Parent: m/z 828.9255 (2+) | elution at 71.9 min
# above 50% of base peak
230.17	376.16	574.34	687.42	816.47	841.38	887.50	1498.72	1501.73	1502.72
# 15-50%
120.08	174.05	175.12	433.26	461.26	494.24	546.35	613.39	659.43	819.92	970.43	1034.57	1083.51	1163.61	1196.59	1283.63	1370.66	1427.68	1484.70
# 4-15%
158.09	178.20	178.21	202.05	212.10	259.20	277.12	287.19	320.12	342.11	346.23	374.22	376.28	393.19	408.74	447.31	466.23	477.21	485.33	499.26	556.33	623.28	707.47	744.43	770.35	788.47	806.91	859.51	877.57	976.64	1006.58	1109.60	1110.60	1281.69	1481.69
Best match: (tmt)-GSSLIEAFETW(diox)R, 90%
Calculated monoisotopic mass: 1655.8358 Da; Error: +0.4 ppm; Explained intensity: 68%; Bonds covered: 11 of 11; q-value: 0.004; Protein match: Dihydropyrimidinase (Dpys, Q9EQF5); Protein positions: 107-118; Organism: Mus musculus; Neutral mass: 1655.836 Da; Order not shown by the fragments: none
What each peak is:
- imm. F, 120.08
- y1-NH3, 158.09
- y1, 175.12
- intact tag, 230.17
- a1, 259.20
- int. FE, 277.12
- b1, 287.19
- int. TW(diox), 320.12
- a2, 346.23
- b2, 374.22
- y2-NH3, 376.16
- y2, 393.19
- a3, 433.26
- b3, 461.26
- y3-NH3, 477.21
- y3, 494.24
- a4, 546.35
- b4-H2O, 556.33
- b4, 574.34
- y4, 623.28
- a5, 659.43
- b5, 687.42
- y5, 770.35
- a6, 788.47
- b6, 816.47
- p-H2O++, 819.92
- y6, 841.38
- a7, 859.51
- b7, 887.50
- y7, 970.43
- a8, 1006.58
- b8, 1034.57
- y8, 1083.51
- b9, 1163.61
- y9, 1196.59
- y10, 1283.63
- y11, 1370.66

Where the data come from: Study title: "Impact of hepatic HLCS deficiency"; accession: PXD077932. Taxonomy: Mus musculus. Recorded for this sample: run type: fraction series; material: liver; genotype: Hlcs floxed; time: 24 h fasted; tmt mix: eGFP-injected control and iCre-injected Hlcs liver knockout; fraction: 8. enzyme=trypsin. For these measurements the instrument was Orbitrap Fusion Lumos and fragmentation was done by HCD.